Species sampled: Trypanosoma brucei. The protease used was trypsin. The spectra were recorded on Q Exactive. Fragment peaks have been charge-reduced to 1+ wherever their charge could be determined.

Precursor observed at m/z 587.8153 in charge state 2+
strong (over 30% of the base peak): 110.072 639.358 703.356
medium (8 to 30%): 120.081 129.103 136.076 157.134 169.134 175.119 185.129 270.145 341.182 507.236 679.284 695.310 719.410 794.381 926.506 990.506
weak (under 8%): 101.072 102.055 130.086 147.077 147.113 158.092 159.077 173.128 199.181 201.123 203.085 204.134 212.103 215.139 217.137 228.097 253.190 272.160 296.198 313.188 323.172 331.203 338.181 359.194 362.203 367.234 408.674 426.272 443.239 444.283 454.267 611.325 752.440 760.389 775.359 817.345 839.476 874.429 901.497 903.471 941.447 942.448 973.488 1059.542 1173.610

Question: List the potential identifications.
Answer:
1. LASSLPVGQM(+15.99)R, firm

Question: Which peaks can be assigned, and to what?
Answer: y1 +R at 175.119, y4 +GQM(+15.99) at 507.236, y6 +PV at 703.356, y8 +SL at 903.471, y9 +S at 990.506, b2 +LA at 185.129, b3 +S at 272.160, b4 +S at 359.194, y1-NH3 at 158.092, y6-CH4SO at 639.358, y7-CH4SO at 752.440, y8-CH4SO at 839.476, y8-H2O(2+) at 443.239, y9-CH4SO at 926.506, b4-H2O at 341.182, b5-H2O at 454.267, a2 at 157.134, internal LPVG at 367.234, imm(Q) at 101.072

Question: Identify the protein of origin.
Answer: Cilia- and flagella-associated protein 418 (Tb04.2L9.1190, Q581R2), residues 225 to 235.

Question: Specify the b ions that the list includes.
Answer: b2, b3 and b4.

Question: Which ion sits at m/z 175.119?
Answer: For m/z 175.119, the assignment is y1: the last residue (R), charge 1+.

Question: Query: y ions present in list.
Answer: y1, y4, y6, y8 and y9.